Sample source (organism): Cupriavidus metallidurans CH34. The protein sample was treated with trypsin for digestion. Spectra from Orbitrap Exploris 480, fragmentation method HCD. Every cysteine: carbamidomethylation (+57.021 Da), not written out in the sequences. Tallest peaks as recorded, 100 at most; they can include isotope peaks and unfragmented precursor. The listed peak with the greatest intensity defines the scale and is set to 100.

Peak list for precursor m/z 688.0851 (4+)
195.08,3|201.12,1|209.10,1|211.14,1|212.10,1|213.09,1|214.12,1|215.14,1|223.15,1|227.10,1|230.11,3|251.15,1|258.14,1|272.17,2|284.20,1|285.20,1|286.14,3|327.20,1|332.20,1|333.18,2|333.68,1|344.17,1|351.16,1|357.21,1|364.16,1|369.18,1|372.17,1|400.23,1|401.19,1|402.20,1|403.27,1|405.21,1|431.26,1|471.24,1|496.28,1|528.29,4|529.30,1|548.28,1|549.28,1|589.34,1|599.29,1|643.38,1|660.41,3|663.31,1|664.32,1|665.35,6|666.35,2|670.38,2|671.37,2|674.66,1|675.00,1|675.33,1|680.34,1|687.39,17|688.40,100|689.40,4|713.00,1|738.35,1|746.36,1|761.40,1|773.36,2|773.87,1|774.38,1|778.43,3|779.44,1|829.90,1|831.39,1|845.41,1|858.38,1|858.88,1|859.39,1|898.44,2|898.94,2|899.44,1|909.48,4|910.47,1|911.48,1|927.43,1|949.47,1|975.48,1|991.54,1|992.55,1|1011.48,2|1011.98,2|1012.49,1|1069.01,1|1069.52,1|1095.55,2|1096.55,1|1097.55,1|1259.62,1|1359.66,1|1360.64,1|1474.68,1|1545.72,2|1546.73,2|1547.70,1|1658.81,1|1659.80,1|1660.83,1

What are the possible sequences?
TQDGIVNPEHIADTYWMLHQQPR
ID confidence: 99%
Also possible: n/a

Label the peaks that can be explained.
665.35 (y(5)) | 909.48 (y(7)) | 528.29 (y(4)) | 286.14 (int(DGI)) | 778.43 (y(6)) | 230.11 (b(2)) | 1546.73 (y(12) 13C) | 1545.72 (y(12)) | 1095.55 (y(8)) | 898.94 (y(14)²⁺ 13C) | 333.18 (y(5)²⁺) | 773.36 (y(12)²⁺) | 1011.98 (y(16)²⁺ 13C) | 1011.48 (y(16)²⁺) | 898.44 (y(14)²⁺) | 272.17 (y(2)) | 666.35 (y(5) 13C) | 1096.55 (y(8) 13C) | 400.23 (y(3)) | 364.16 (int(PEH)) | 675.00 (y(16)³⁺ 13C) | 899.44 (y(14)²⁺ 13C2) | 212.10 (b(2)-H2O) | 773.87 (y(12)²⁺ 13C) | 214.12 (int(VN)) | 548.28 (y(8)²⁺) | 675.33 (y(16)³⁺ 13C2) | 663.31 (int(PEHIAD)) | 223.15 (int(HI-CO)) | 746.36 (b(14)²⁺) | 674.66 (y(16)³⁺) | 251.15 (int(HI)) | 1658.81 (y(13)) | 1659.80 (y(13) 13C) | 599.29 (y(14)³⁺) | 1359.66 (y(10)) | 333.68 (y(5)²⁺ 13C) | 829.90 (y(13)²⁺) | 761.40 (y(6)-NH3) | 327.20 (int(IVN)) | 779.44 (y(6) 13C) | 1474.68 (y(11)) | 213.09 (b(2)-NH3) | 664.32 (int(PEHIAD) 13C) | 1097.55 (y(8) 13C2) | 227.10 (int(PE)) | 529.30 (y(4) 13C) | 680.34 (y(10)²⁺)

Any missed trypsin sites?
Count: 0.

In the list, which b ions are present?
b2 and b14.

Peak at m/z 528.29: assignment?
m/z 528.29, ion y(4), the last 4 residues (QQPR), charge 1+.